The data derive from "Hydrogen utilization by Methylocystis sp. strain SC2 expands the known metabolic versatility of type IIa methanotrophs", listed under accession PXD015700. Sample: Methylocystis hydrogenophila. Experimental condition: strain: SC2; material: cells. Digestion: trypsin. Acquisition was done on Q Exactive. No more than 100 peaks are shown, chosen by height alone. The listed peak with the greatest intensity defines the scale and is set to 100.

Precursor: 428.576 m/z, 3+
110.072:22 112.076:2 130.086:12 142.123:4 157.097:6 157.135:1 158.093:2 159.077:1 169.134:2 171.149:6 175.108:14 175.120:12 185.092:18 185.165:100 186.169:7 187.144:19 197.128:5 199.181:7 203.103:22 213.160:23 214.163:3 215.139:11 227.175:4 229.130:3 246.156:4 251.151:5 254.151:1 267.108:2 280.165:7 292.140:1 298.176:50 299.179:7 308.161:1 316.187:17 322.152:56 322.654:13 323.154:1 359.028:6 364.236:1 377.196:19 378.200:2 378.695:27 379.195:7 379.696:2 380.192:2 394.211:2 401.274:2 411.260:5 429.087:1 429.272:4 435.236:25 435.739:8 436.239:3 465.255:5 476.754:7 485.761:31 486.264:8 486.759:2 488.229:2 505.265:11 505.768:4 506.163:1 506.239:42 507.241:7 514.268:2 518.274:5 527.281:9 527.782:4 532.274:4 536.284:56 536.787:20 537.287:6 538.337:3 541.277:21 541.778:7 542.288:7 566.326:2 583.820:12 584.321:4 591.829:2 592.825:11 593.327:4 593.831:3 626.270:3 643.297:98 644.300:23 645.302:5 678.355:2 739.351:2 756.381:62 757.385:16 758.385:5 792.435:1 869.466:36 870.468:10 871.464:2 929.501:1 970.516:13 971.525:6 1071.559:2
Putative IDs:
1. VLTTLLHEMAR [very high]
Calculated mass: 1282.7067 Da
Matched intensity: 88%
Observed mass: 1282.706 Da
Explained peaks: H immonium 110.07; y1-NH3 158.09; int TT-CO 175.11; y1 175.12; int TT-H2O 185.09; a2 185.17; a2 iso1 186.17; int LT-CO 187.14; int LT-H2O 197.13; int LL-CO 199.18; int TT 203.10; b2 213.16; b2 iso1 214.16; int LT 215.14; int LL 227.18; y2-NH3 229.13; y2 246.16; int LH 251.15; int HE 267.11; int LTT-H2O 298.18; int LTT-H2O iso1 299.18; int LTT 316.19; y5²⁺ 322.15; y5²⁺ iso1 322.65; y5²⁺ iso2 323.15; int LLH 364.24; y3 377.20; y3 iso1 378.20; y6²⁺ 378.70; y6²⁺ iso1 379.20; y6²⁺ iso2 379.70; int LHE 380.19; int LTTL 429.27; y7²⁺ 435.24; y7²⁺ iso1 435.74; y7²⁺ iso2 436.24; y8-H2O²⁺ 476.75; y8²⁺ 485.76; y8²⁺ iso1 486.26; y4-H2O 488.23; y4 506.24; y4 iso1 507.24; y9-H2O²⁺ 527.28; y9-H2O²⁺ iso1 527.78; y9²⁺ 536.28; y9²⁺ iso1 536.79; y9²⁺ iso2 537.29; y10-H2O²⁺ 583.82; y10-H2O²⁺ iso1 584.32; y10²⁺ 592.83; y10²⁺ iso1 593.33; y10²⁺ iso2 593.83; y5-NH3 626.27; y5 643.30; y5 iso1 644.30; y5 iso2 645.30; y6-NH3 739.35; y6 756.38; y6 iso1 757.39; y6 iso2 758.39; y7 869.47; y7 iso1 870.47; y7 iso2 871.46; y8 970.52; y8 iso1 971.53; y9 1071.56